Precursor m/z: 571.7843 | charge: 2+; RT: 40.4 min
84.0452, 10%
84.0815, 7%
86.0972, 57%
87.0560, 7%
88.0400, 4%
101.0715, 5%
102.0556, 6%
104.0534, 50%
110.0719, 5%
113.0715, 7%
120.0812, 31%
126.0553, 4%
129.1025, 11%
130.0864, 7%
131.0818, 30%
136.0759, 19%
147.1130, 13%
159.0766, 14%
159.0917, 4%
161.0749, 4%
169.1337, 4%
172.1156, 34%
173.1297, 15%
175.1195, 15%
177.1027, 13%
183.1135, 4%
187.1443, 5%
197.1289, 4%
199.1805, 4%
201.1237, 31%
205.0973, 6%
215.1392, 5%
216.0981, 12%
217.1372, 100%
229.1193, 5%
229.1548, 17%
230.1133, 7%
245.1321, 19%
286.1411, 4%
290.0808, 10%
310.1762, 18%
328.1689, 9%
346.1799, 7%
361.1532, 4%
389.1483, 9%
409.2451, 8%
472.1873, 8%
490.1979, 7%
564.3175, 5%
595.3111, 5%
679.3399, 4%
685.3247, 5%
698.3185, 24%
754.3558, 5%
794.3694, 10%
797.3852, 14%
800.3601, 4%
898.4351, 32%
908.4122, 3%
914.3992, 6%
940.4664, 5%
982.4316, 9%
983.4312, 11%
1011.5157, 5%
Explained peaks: 147.11: y1; 310.18: y2; 409.25: y3; 595.31: y5; 698.32: y6; 797.39: y7; 898.44: y8; 1011.52: y9; 245.13: b2; 346.18: b3; 129.10: y1-H2O; 130.09: y1-NH3; 328.17: b3-H2O; 217.14: a2; 173.13: internal TV-CO; 183.11: internal TV-H2O; 187.14: internal LT-CO; 197.13: internal LT-H2O; 201.12: internal TV; 215.14: internal LT; 229.12: internal EV; 286.14: internal GEV; 290.08: internal CGE; 361.15: internal TVCG; 389.15: internal VCGE; 84.05: Imm-E-H2O; 84.08: Imm-K-NH3; 86.10: Imm-L/I; 102.06: Imm-E; 104.05: Imm-M; 136.08: Imm-Y
Matches:
1. MLTVCGEVYK (prob. 99%)
PTMs: none; Elemental formula: C50H83N11O15S2; Calculated mass: 1141.5512 Da; Mass error: +2.5 ppm; Intensity explained: 62%; Backbone bonds with an ion: 8 of 9; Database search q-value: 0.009; Precursor neutral mass: 1141.554 Da; Order not shown by the fragments: G6-E7

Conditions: Digestion was done with trypsin. Fragmentation type: HCD.